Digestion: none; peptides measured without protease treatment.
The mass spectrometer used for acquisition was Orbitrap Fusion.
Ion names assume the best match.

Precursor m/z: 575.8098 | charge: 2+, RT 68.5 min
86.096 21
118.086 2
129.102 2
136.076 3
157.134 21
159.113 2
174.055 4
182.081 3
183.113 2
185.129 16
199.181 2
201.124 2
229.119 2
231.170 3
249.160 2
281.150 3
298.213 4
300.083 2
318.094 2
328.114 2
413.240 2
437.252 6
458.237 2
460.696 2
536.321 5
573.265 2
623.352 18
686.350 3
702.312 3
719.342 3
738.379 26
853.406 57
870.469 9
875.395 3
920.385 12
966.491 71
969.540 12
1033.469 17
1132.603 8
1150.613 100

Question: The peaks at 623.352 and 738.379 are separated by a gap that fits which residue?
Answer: The gap equals 115.027 and corresponds to aspartate (D), which has a residue mass of 115.027.

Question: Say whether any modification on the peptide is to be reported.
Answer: Negative.

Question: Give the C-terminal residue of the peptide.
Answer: Y, that is, tyrosine.

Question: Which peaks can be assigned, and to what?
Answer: Imm-L/I (86.096), Imm-Y (136.076), a2 (157.134), y1 (182.081), b2 (185.129), int LD-CO (201.124), int LD (229.119), y2 (281.150), b3 (298.213), int DDS-H2O (300.083), int DDS (318.094), b4 (413.240), y3 (437.252), int DSVR (458.237), y4 (536.321), y5 (623.352), y6 (738.379), y7 (853.406), b8 (870.469), y8 (966.491), b9 (969.540), parent (1150.613)

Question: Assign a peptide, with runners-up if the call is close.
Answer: ALLDDSVRVY 99%

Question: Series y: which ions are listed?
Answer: y1, y2, y3, y4, y5, y6, y7 and y8.

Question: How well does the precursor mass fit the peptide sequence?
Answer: The calculated m/z equals 575.8088; accordingly, the error equals +1.8 ppm.

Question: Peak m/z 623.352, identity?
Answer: The peak at m/z 623.352 comes from y5, that is, the last 5 residues (SVRVY), charge 1+.

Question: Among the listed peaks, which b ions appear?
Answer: b2, b3, b4, b8 and b9.